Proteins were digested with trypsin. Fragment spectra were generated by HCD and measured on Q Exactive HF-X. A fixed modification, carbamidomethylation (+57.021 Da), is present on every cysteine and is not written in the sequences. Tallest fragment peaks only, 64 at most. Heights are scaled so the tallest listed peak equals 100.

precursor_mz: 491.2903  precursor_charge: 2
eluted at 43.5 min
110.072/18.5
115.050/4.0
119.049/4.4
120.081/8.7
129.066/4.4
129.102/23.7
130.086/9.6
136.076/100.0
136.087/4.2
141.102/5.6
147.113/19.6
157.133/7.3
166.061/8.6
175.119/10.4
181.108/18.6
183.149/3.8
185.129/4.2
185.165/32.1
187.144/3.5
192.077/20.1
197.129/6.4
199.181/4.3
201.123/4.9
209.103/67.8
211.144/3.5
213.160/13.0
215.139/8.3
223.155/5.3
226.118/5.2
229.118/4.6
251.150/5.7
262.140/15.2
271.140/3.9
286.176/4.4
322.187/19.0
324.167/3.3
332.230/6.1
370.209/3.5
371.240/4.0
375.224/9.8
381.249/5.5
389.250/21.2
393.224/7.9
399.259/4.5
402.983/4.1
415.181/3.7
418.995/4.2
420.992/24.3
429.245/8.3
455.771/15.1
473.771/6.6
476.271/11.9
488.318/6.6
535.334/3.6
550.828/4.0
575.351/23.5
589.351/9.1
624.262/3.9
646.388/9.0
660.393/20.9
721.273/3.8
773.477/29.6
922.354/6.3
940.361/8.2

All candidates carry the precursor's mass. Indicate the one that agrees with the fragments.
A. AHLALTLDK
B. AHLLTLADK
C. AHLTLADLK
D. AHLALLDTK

Answer: A, AHLALTLDK.

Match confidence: confident
Ions assigned: 209.10 [b2]; 773.48 [y7]; 129.10 [y1-H2O]; 660.39 [y6]; 147.11 [y1]; 322.19 [b3]; 181.11 [a2]; 110.07 [imm. H]; 262.14 [y2]; 455.77 [y8^2]; 476.27 [y4]; 375.22 [y3]; 130.09 [y1-NH3]; 589.35 [y5]; 393.22 [b4]; 399.26 [internal LALT]; 286.18 [y5-H2O^2]